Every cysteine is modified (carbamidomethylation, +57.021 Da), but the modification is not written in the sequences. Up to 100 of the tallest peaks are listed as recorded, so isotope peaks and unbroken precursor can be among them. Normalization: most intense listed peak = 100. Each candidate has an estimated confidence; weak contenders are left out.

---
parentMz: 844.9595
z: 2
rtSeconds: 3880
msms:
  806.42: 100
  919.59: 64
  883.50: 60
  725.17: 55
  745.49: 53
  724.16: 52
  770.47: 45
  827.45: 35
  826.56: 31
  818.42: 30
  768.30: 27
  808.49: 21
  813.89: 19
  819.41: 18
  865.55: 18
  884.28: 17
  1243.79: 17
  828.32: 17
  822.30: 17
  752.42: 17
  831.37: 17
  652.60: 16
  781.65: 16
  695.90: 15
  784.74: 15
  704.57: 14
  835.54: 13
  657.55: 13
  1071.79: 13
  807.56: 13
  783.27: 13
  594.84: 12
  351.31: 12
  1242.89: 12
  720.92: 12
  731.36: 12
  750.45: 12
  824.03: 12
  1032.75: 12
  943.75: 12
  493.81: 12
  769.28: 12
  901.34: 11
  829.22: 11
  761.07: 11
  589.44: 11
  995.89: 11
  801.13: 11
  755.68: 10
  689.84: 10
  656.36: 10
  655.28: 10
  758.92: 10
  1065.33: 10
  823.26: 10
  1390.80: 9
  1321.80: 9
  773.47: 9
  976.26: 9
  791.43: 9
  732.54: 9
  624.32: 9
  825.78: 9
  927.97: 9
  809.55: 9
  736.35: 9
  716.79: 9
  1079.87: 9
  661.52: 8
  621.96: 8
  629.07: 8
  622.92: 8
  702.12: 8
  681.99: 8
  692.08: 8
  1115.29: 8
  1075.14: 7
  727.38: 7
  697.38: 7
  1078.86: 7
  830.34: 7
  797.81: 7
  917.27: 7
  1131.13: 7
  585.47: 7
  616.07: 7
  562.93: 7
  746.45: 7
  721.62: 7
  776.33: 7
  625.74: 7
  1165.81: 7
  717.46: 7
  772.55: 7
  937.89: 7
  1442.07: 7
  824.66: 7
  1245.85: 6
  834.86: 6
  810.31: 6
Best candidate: TADQAGLIIPVEISVY [high, 85%]
Mods: none; Molecular formula: C77H125N17O25; Cleavages seen: 4 of 15; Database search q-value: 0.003; Protein match: Large ribosomal subunit protein uL11 (rplK, Q06796); Species: Bacillus subtilis; Termini: one end was not made by the enzyme; Residues the ladder does not order: T1-L7, P10-I13, S14-Y16
Explained peaks: 752.42 -> b8-18 | 770.47 -> b8 | 806.42 -> y7 | 807.56 -> y7 13C | 865.55 -> b9-18 | 883.50 -> b9 | 919.59 -> y8 | 1032.75 -> y9 | 1321.80 -> b13 | 1390.80 -> b14-18

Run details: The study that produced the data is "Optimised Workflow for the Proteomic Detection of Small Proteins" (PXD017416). The sample comes from Bacillus subtilis subsp. subtilis str. 168. The sample: strain: 168 trp+; material: cells (intracellular proteins); extract: Lys-C digest; method: LTQ Orbitrap Elite, CID. Tandem mass spectra were obtained by CID. Fragment masses are of low resolution, good to about 0.5 m/z.